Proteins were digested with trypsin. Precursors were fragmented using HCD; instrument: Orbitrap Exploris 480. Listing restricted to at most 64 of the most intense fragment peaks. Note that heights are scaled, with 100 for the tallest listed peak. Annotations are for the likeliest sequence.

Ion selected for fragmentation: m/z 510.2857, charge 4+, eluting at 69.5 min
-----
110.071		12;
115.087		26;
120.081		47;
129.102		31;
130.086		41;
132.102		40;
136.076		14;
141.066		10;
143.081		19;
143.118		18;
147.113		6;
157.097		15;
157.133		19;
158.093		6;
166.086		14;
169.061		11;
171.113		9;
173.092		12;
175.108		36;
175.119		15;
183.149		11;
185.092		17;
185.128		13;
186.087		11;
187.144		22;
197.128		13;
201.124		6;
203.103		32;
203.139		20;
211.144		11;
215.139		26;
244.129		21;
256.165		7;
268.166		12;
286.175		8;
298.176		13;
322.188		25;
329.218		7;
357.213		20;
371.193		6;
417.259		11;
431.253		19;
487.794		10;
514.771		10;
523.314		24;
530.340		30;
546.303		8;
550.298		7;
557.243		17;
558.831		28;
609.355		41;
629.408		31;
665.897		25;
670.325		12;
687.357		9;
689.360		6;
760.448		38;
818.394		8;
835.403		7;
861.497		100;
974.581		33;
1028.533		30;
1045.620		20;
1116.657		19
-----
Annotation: 175.119 -> y1, 322.188 -> y2, 550.298 -> y4, 687.357 -> y5, 818.394 -> y6, 1028.533 -> y8, 514.771 -> y8^2+, 143.081 -> b2, 256.165 -> b3, 158.093 -> y1-NH3, 670.325 -> y5-NH3, 115.087 -> a2, 110.071 -> Imm-H, 120.081 -> Imm-F
Candidate: AALEQLE[+14.0157]LKPIMHLDFR [long shot]; AALE[+14.0157]QLELKPIMHLDFR [long shot]; AALEQLELK[+14.0157]PIMHLDFR [long shot]